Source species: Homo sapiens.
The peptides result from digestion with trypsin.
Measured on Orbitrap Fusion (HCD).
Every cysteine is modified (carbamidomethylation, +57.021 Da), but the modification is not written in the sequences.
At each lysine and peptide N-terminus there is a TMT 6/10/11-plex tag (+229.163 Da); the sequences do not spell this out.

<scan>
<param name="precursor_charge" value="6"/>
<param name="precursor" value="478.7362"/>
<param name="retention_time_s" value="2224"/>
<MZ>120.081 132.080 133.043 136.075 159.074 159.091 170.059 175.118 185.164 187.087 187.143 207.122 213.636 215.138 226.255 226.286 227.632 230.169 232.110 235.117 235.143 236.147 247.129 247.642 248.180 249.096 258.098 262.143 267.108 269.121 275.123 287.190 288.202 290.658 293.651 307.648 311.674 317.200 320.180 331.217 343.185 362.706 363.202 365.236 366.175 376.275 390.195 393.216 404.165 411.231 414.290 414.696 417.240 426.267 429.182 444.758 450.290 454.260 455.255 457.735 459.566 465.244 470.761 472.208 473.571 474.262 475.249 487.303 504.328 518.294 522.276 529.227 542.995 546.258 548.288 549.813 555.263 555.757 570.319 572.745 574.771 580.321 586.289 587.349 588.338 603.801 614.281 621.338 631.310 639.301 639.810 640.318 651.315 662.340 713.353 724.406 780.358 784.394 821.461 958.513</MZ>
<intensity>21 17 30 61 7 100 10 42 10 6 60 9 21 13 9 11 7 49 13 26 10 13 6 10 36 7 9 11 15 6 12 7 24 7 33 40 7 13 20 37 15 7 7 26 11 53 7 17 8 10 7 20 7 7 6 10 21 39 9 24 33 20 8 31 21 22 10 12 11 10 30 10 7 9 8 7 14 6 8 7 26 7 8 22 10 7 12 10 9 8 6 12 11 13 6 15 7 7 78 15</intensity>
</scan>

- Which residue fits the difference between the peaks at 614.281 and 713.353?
  A residue mass of 99.068, that of valine (V), matches the observed gap of 99.072.

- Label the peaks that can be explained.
  y1+ +R: 175.12
y3+ +LE: 417.24
y4+ +G: 474.26
y5+ +L: 587.35
y6+ +H: 724.41
y6++: 362.71
y7+ +P: 821.46
y7++: 411.23
y8+ +H: 958.51
y8+++: 320.18
y9++ +H: 548.29
y11++ +VE: 662.34
b1+ +S: 317.20
b2+ +H: 454.26
b2++: 227.63
b3+ +C: 614.28
b3++: 307.65
b4+ +V: 713.35
b5++ +D: 414.70
b6++ +D: 472.21
b7++ +N: 529.23
b8++ +S: 572.75
y5-NH3+: 570.32
y8-H2O++: 470.76
y10-H2O++: 603.80
a2+: 426.27
a3+: 586.29
int VEH: 366.18
int EHH: 404.17
immonium C(cam): 133.04
immonium W: 159.09
tag ion: 230.17

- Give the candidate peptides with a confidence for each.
  #1 SHCVDDNSWTLVEHHPHLGLER (almost certain, 99%)

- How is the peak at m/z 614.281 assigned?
  Ion b3+ is the peak at m/z 614.281: the first 3 residues (SHC), charge 1+.

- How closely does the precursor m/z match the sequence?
  The error is -1.3 ppm relative to the theoretical m/z of 478.7368.